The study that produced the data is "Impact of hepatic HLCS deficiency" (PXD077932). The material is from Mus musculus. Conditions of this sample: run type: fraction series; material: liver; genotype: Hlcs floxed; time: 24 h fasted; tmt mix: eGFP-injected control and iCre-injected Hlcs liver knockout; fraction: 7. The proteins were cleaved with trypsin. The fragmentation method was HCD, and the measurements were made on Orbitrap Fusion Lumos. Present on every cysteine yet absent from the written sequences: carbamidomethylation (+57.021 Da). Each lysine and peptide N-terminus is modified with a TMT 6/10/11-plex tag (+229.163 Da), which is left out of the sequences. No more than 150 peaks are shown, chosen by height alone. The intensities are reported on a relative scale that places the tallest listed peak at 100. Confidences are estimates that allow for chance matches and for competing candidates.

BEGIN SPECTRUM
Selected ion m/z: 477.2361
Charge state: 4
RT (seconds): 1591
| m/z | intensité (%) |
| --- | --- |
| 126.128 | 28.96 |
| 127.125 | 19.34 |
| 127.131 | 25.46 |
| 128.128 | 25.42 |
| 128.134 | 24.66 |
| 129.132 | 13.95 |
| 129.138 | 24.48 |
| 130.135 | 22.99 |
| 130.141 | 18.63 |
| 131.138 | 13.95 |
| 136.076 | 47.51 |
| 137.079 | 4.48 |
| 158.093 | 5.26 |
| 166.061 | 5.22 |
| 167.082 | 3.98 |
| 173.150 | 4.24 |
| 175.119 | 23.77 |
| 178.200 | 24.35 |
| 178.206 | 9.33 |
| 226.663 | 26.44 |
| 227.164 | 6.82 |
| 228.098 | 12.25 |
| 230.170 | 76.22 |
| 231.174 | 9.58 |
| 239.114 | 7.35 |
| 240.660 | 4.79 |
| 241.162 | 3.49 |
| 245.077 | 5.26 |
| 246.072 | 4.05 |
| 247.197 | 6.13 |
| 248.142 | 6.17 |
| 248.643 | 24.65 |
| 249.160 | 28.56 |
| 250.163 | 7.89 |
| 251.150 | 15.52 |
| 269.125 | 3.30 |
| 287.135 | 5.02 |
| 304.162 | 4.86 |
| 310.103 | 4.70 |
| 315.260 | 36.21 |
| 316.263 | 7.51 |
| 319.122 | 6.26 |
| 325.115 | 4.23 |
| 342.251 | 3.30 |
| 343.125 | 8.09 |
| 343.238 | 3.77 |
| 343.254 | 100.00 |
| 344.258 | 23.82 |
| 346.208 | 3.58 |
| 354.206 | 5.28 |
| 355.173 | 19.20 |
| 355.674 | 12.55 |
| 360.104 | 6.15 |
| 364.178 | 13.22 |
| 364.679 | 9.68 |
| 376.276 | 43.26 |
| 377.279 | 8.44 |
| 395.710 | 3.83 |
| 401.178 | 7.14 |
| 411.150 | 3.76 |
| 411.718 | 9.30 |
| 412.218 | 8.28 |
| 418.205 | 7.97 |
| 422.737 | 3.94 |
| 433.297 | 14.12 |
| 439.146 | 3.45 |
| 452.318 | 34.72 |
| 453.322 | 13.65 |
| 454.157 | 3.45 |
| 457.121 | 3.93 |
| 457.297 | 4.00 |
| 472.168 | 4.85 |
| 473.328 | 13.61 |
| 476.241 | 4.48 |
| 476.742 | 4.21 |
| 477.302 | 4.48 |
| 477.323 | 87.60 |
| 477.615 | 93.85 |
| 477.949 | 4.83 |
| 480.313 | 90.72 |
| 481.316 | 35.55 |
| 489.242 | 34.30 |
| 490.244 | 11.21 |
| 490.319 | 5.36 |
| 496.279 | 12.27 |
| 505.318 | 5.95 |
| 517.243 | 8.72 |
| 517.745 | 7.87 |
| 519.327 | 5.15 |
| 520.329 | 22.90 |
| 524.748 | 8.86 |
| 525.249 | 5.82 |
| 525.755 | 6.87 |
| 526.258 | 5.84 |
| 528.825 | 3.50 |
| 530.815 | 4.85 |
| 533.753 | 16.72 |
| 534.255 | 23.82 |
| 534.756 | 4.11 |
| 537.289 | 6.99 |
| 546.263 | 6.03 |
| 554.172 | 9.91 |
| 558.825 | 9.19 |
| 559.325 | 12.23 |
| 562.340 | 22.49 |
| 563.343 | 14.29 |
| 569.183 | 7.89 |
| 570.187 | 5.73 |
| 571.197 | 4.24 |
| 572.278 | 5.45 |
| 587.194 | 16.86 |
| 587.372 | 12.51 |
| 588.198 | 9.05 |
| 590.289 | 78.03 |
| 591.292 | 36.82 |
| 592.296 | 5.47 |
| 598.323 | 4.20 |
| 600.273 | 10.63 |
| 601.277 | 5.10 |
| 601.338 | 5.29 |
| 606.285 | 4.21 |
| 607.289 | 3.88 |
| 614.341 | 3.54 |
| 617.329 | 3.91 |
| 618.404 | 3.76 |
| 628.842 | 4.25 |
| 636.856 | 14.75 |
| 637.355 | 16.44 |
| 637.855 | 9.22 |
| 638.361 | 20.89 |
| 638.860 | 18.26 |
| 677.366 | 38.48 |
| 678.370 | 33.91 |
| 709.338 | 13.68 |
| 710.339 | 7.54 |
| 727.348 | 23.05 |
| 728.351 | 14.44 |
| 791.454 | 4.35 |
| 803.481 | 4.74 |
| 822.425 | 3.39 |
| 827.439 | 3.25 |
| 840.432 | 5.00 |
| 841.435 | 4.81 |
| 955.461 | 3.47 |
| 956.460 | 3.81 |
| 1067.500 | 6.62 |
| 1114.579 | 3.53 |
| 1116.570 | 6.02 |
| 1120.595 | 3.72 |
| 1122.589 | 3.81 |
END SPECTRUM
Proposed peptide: LHP[+15.9949]NDEDIHTANER (moderate)
Fragment assignments: 175.119 (y_1), 304.162 (y_2), 418.205 (y_3), 489.242 (y_4), 590.289 (y_5), 727.348 (y_6), 364.178 (y_6++), 840.432 (y_7), 955.461 (y_8), 600.273 (y_10++), 343.254 (b_1), 480.313 (b_2), 240.660 (b_2++), 354.206 (b_4++), 822.425 (b_5), 411.718 (b_5++), 533.753 (b_7++), 158.093 (y_1-NH3), 287.135 (y_2-NH3), 401.178 (y_3-NH3), 572.278 (y_5-H2O), 355.173 (y_6-H2O++), 524.748 (b_7-H2O++), 315.260 (a_1), 452.318 (a_2), 228.098 (internal-P[+15.9949]N), 239.114 (internal-HT), 245.077 (internal-DE), 251.150 (internal-IH), 343.125 (internal-P[+15.9949]ND), 360.104 (internal-DED), 472.168 (internal-P[+15.9949]NDE), 587.194 (internal-P[+15.9949]NDED), 230.170 (intact tag), 126.128 (reporter), 127.125 (reporter), 127.131 (reporter), 128.128 (reporter), 128.134 (reporter), 129.132 (reporter), 129.138 (reporter), 130.135 (reporter), 130.141 (reporter), 131.138 (reporter), 231.174 (intact tag isotope), 316.263 (a_1 isotope), 344.258 (b_1 isotope), 355.674 (y_6-H2O++ isotope), 364.679 (y_6++ isotope), 412.218 (b_5++ isotope), 453.322 (a_2 isotope), 481.316 (b_2 isotope), 490.244 (y_4 isotope), 525.249 (b_7-H2O++ isotope), 525.755 (b_7-H2O++ 2nd isotope), 526.258 (b_7-H2O++ 3rd isotope), 588.198 (internal-P[+15.9949]NDED isotope), 591.292 (y_5 isotope), 592.296 (y_5 2nd isotope), 728.351 (y_6 isotope), 841.435 (y_7 isotope), 956.460 (y_8 isotope)